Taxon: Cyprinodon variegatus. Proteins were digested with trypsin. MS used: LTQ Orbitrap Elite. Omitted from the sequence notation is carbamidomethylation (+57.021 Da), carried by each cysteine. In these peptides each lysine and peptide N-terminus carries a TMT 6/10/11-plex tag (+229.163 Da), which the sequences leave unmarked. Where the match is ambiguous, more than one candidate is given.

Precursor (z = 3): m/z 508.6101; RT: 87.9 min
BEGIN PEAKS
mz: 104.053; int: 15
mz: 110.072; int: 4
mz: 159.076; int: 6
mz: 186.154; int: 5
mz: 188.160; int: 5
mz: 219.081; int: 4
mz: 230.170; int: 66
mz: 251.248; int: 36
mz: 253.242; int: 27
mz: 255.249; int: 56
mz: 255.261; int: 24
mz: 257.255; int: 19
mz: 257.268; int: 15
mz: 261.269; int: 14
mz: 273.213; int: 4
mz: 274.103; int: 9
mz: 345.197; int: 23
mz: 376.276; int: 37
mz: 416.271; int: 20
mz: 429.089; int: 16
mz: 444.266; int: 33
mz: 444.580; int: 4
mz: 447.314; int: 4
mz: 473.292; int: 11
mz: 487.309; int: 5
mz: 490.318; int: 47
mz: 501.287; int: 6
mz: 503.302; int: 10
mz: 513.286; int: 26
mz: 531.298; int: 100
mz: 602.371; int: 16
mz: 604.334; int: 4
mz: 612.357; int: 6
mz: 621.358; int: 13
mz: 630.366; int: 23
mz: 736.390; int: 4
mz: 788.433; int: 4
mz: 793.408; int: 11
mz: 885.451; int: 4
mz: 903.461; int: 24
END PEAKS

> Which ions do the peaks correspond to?
376.276 (y1 +K); 490.318 (y2 +N); 621.358 (y3 +M); 736.390 (y4 +D); 793.408 (y5 +G); 345.197 (b1 +D); 444.266 (b2 +V); 531.298 (b3 +S); 630.366 (b4 +V); 788.433 (b6 +TG); 903.461 (b7 +D); 473.292 (y2-NH3); 604.334 (y3-NH3); 513.286 (b3-H2O); 612.357 (b4-H2O); 885.451 (b7-H2O); 416.271 (a2); 503.302 (a3); 602.371 (a4); 159.076 (TG internal); 274.103 (TGD internal); 104.053 (immonium M); 230.170 (whole tag)

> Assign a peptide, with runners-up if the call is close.
DVSVTGDMNK (confidence 0.99)

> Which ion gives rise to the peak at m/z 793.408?
Peak at m/z 793.408, assigned y5: the last 5 residues (GDMNK), charge 1+.